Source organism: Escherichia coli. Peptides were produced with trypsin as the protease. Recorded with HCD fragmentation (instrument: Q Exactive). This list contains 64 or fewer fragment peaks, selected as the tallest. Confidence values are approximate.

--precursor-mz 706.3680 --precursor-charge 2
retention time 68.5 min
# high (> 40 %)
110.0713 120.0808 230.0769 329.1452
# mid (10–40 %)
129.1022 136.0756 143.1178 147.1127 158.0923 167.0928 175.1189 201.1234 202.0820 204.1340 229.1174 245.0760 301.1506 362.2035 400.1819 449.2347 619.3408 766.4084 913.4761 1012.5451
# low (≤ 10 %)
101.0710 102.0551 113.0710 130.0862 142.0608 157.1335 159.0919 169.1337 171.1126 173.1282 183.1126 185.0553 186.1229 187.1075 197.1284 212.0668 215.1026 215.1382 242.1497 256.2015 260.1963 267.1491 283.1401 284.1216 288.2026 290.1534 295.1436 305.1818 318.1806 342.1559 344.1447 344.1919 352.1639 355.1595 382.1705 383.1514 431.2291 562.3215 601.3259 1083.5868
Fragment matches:
* 120.0808 = immonium F
* 129.1022 = y1-H2O+
* 130.0862 = y1-NH3+
* 143.1178 = int(VA-CO)
* 147.1127 = y1+
* 171.1126 = int(VA)
* 173.1282 = int(LS-CO)
* 183.1126 = int(LS-H2O)
* 186.1229 = y2-H2O+
* 187.1075 = y2-NH3+
* 201.1234 = int(LS)
* 202.0820 = a2+
* 204.1340 = y2+
* 212.0668 = b2-H2O+
* 215.1026 = int(DV)
* 230.0769 = b2+
* 267.1491 = int(FF-CO)
* 295.1436 = int(FF)
* 301.1506 = a3+
* 305.1818 = y3+
* 318.1806 = int(AVF)
* 329.1452 = b3+
* 344.1919 = y4-H2O+
* 352.1639 = int(FFG)
* 362.2035 = y4+
* 382.1705 = b4-H2O+
* 400.1819 = b4+
* 431.2291 = y5-H2O+
* 449.2347 = y5+
* 562.3215 = y6+
* 601.3259 = y7-H2O+
* 619.3408 = y7+
* 766.4084 = y8+
* 913.4761 = y9+
* 1012.5451 = y10+
* 1083.5868 = y11+
Best candidate: [Carbamidomethyl]-GDVAVFFGLSGTGK, moderate / GD[Carbamidomethyl]VAVFFGLSGTGK, very low